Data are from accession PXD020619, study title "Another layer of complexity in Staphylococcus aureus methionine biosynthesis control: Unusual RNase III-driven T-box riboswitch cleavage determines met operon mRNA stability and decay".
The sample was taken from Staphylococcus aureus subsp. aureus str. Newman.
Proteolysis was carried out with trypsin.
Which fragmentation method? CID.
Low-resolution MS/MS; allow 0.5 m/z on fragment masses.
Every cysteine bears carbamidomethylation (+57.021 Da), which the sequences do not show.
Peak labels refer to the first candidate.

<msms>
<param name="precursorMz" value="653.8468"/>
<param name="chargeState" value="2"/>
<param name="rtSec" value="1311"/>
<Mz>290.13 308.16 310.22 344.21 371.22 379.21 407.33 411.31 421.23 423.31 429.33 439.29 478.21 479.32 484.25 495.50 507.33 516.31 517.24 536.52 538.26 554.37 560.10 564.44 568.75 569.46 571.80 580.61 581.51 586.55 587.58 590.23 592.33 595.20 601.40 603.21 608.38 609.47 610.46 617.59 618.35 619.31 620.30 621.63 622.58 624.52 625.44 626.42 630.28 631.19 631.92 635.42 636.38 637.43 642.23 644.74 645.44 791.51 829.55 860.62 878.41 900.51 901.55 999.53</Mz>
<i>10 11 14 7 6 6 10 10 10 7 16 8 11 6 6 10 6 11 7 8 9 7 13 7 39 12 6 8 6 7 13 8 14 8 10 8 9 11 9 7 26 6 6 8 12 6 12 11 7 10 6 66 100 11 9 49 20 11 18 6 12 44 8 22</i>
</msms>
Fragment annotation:
- 290.13: b3-H2O
- 308.16: b3
- 379.21: a4
- 407.33: b4
- 411.31: y4-H2O
- 429.33: y4
- 478.21: b5
- 516.31: y5
- 564.44: a6
- 568.75: y11(2+)
- 592.33: b6
- 625.44: y12(2+)
- 644.74: precursor-H2O(2+)
- 791.51: b8
- 829.55: y8
- 860.62: b9-H2O
- 878.41: b9
- 900.51: y9
- 901.55: y9 iso1
- 999.53: y10
Putative peptide: GLHVANQASPNAK [0.99]
Chemical formula: C55H91N19O18 | Share of listed intensity explained: 37% | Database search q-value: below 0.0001 | Protein's organism: Staphylococcus aureus | Order not fixed by the main ion series: Q7-A8, P10-K13